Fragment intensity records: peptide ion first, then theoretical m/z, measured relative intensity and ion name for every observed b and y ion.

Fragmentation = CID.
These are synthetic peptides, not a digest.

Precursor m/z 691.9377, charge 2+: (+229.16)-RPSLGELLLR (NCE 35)
288.203 [2] [y2]
370.734 [1] [b5^2]
386.271 [27] [b1]
401.287 [2] [y3]
435.256 [9] [b6^2]
483.324 [2] [b2]
491.798 [11] [b7^2]
514.371 [35] [y4]
548.340 [19] [b8^2]
570.356 [1] [b3]
604.882 [24] [b9^2]
643.414 [2] [y5]
700.435 [3] [y6]
740.462 [4] [b5]
813.519 [3] [y7]
869.504 [29] [b6]
900.551 [2] [y8]
982.588 [6] [b7]
997.604 [100] [y9]
1095.672 [10] [b8]
1208.756 [26] [b9]

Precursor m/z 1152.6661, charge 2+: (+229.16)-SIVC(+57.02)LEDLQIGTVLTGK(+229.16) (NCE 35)
376.276 [7] [y1]
430.286 [7] [b2]
433.297 [16] [y2]
529.355 [4] [b3]
534.345 [14] [y3]
647.429 [27] [y4]
689.385 [13] [b4]
746.497 [13] [y5]
802.469 [10] [b5]
808.477 [4] [y13^2]
847.545 [19] [y6]
904.567 [76] [y7]
931.512 [18] [b6]
1017.651 [100] [y8]
1046.539 [98] [b7]
1159.623 [13] [b8]
1258.793 [48] [y10]
1287.682 [59] [b9]
1373.820 [19] [y11]
1400.766 [44] [b10]
1457.787 [7] [b11]
1502.863 [20] [y12]
1558.835 [5] [b12]
1615.947 [12] [y13]
1657.903 [7] [b13]
1770.987 [16] [b14]
1775.977 [23] [y14]
1872.035 [11] [b15]
1875.046 [8] [y15]
1988.130 [2] [y16]

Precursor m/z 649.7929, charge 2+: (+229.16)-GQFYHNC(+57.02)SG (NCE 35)
287.192 [2] [b1]
323.102 [5] [y3]
415.250 [9] [b2]
431.724 [42] [b5^2]
437.145 [10] [y4]
488.746 [100] [b6^2]
562.319 [28] [b3]
568.761 [53] [b7^2]
574.204 [24] [y5]
612.277 [17] [b8^2]
725.382 [77] [b4]
737.267 [7] [y6]
862.441 [65] [b5]
884.336 [2] [y7]
976.484 [15] [b6]

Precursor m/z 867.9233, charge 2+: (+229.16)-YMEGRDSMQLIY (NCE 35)
393.234 [4] [b1]
491.237 [9] [b6^2]
524.274 [3] [b2]
534.753 [1] [b7^2]
600.273 [2] [b8^2]
653.317 [11] [b3]
664.302 [45] [b9^2]
710.338 [1] [b4]
720.844 [100] [b10^2]
754.380 [1] [y6]
777.386 [73] [b11^2]
981.466 [10] [b6]
1082.530 [11] [y9]
1199.539 [2] [b8]
1211.573 [3] [y10]
1327.597 [4] [b9]
1342.613 [6] [y11]
1440.681 [5] [b10]

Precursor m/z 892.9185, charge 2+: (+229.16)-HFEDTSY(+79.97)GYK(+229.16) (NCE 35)
367.229 [21] [b1]
376.276 [20] [y1]
514.298 [14] [b2]
539.339 [5] [y2]
596.361 [12] [y3]
643.340 [31] [b3]
758.367 [100] [b4]
839.390 [11] [y4]
859.415 [8] [b5]
926.422 [13] [y5]
946.447 [4] [b6]
1027.470 [76] [y6]
1142.497 [20] [y7]
1189.476 [3] [b7]
1246.498 [1] [b8]
1271.539 [3] [y8]
1409.561 [8] [b9]
1418.608 [16] [y9]

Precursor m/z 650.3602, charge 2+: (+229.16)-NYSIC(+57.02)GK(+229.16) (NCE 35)
344.213 [47] [b1]
376.276 [16] [y1]
433.297 [36] [y2]
478.757 [3] [y6^2]
507.276 [51] [b2]
593.328 [100] [y3]
594.308 [78] [b3]
706.412 [37] [y4]
707.393 [44] [b4]
793.444 [84] [y5]
867.423 [21] [b5]
924.445 [10] [b6]
956.507 [57] [y6]

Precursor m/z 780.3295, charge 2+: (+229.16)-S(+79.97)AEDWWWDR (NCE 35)
290.146 [2] [y2]
331.656 [2] [y4^2]
397.169 [9] [b1]
424.696 [1] [y5^2]
468.206 [1] [b2]
476.225 [6] [y3]
546.730 [1] [y7^2]
582.249 [2] [y8^2]
597.248 [7] [b3]
662.305 [12] [y4]
712.275 [43] [b4]
848.384 [100] [y5]
898.355 [7] [b5]
963.411 [13] [y6]
1084.434 [7] [b6]
1092.453 [4] [y7]
1163.490 [18] [y8]
1270.513 [3] [b7]
1385.540 [10] [b8]

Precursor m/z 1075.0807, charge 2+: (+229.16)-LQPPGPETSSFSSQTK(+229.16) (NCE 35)
343.254 [7] [b1]
376.276 [3] [y1]
471.313 [29] [b2]
477.323 [4] [y2]
568.366 [2] [b3]
605.382 [2] [y3]
692.414 [5] [y4]
714.364 [2] [y11^2]
722.440 [3] [b5]
742.875 [2] [y12^2]
779.446 [8] [y5]
791.402 [10] [y13^2]
839.928 [100] [y14^2]
926.514 [5] [y6]
948.535 [4] [b7]
1013.547 [6] [y7]
1049.583 [2] [b8]
1100.578 [5] [y8]
1136.615 [1] [b9]
1201.626 [9] [y9]
1370.715 [2] [b11]
1427.722 [6] [y11]
1457.747 [1] [b12]
1484.743 [11] [y12]
1581.796 [10] [y13]
1672.838 [1] [b14]
1678.849 [45] [y14]
1773.886 [1] [b15]
1806.907 [1] [y15]

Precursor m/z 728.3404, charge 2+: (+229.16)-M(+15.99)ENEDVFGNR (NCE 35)
346.183 [2] [y3]
377.206 [2] [b1]
475.720 [1] [y8^2]
493.252 [6] [y4]
506.248 [5] [b2]
592.320 [100] [y5]
620.291 [1] [b3]
707.347 [15] [y6]
749.334 [4] [b4]
836.390 [2] [y7]
864.361 [42] [b5]
950.433 [12] [y8]
963.429 [8] [b6]
1079.475 [6] [y9]
1110.497 [5] [b7]
1167.519 [1] [b8]
1281.562 [4] [b9]

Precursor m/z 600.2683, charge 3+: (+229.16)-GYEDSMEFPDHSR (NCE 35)
175.119 [1] [y1]
200.109 [3] [y3^2]
257.622 [1] [y4^2]
262.151 [6] [y2]
306.148 [26] [y5^2]
379.683 [39] [y6^2]
399.210 [28] [y3]
444.204 [6] [y7^2]
450.255 [2] [b2]
509.724 [6] [y8^2]
514.237 [13] [y4]
553.240 [30] [y9^2]
579.298 [23] [b3]
611.290 [100] [y5]
694.325 [29] [b4]
758.358 [37] [y6]
769.327 [6] [b11^2]
781.357 [42] [b5]
812.843 [3] [b12^2]
887.401 [17] [y7]
912.397 [23] [b6]
1018.441 [2] [y8]
1041.440 [46] [b7]
1188.508 [9] [b8]
1400.588 [1] [b10]

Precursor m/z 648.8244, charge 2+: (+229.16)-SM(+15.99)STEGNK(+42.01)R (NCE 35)
317.202 [14] [b1]
345.224 [7] [y2]
373.693 [3] [y6^2]
417.209 [2] [y7^2]
459.267 [8] [y3]
464.238 [12] [b2]
490.727 [3] [y8^2]
516.289 [100] [y4]
551.270 [12] [b3]
561.769 [31] [b8^2]
652.317 [1] [b4]
746.379 [12] [y6]
781.360 [55] [b5]
833.411 [19] [y7]
838.381 [4] [b6]
952.424 [14] [b7]
980.447 [10] [y8]
1122.530 [15] [b8]

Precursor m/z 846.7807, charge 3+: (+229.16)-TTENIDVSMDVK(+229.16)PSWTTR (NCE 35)
331.218 [10] [b1]
374.193 [5] [y6^2]
377.214 [14] [y3]
432.266 [5] [b2]
552.822 [10] [y7^2]
561.308 [19] [b3]
563.294 [10] [y4]
650.326 [10] [y5]
659.869 [24] [y9^2]
675.351 [29] [b4]
747.378 [43] [y6]
768.906 [95] [y11^2]
788.435 [71] [b5]
818.440 [100] [y12^2]
875.953 [14] [y13^2]
896.482 [48] [b12^2]
903.462 [48] [b6]
932.495 [14] [y14^2]
945.008 [19] [b13^2]
988.524 [14] [b14^2]
989.517 [29] [y15^2]
1002.531 [24] [b7]
1054.038 [5] [y16^2]
1081.564 [14] [b15^2]
1089.562 [14] [b8]
1104.636 [24] [y7]
1182.611 [33] [b17^2]
1203.705 [10] [y8]
1220.603 [10] [b9]
1318.732 [19] [y9]
1335.630 [33] [b10]
1536.804 [38] [y11]

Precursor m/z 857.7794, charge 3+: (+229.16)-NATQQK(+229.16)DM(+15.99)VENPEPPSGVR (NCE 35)
565.340 [8] [b6^2]
612.346 [100] [y6]
622.854 [85] [b7^2]
664.319 [8] [y12^2]
696.371 [8] [b8^2]
745.906 [15] [b9^2]
810.427 [38] [b10^2]
838.442 [38] [y8]
867.448 [15] [b11^2]
952.485 [23] [y9]
980.496 [100] [b13^2]
1081.527 [8] [y10]
1114.563 [8] [y18^2]
1199.110 [8] [b18^2]
1327.631 [15] [y12]

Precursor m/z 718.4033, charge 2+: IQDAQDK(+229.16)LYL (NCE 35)
242.150 [3] [b2]
295.165 [5] [y2]
357.177 [4] [b3]
408.249 [2] [y3]
428.214 [2] [b4]
514.782 [32] [b7^2]
540.319 [2] [y7^2]
556.273 [2] [b5]
571.324 [60] [b8^2]
597.832 [3] [y8^2]
652.856 [100] [b9^2]
661.861 [22] [y9^2]
671.299 [3] [b6]
765.507 [6] [y4]
880.534 [9] [y5]
1008.593 [6] [y6]
1028.557 [7] [b7]
1079.630 [5] [y7]
1141.641 [9] [b8]
1194.657 [10] [y8]